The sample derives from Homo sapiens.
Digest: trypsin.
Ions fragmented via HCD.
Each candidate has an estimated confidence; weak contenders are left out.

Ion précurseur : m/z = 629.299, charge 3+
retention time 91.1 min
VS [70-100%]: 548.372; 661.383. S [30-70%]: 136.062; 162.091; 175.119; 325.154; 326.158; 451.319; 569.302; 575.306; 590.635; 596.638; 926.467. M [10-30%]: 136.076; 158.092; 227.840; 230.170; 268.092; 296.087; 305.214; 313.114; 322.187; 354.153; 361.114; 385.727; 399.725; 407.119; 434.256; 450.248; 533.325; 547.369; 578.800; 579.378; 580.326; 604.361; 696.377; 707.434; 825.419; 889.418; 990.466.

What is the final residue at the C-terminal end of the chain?
Arginine, written R.

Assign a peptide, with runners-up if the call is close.
(tmtpro)-EVAGHTEQLQM(ox)S(ph)R, probability 99%

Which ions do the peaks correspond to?
158.092: y1-NH3
175.119: y1
305.214: whole tag
399.725: b5^2
434.256: b1
450.248: b6^2
533.325: b2
578.800: b8^2
596.638: precursor-H3PO4^3
604.361: b3
661.383: b4
889.418: y7-H3PO4
990.466: y8-H3PO4

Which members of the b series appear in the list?
b1, b2, b3, b4, b5, b6 and b8.

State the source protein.
Keratin, type I cytoskeletal 19 (KRT19, P08727), residues 281 to 293.

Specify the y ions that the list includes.
y1.

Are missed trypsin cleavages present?
None present.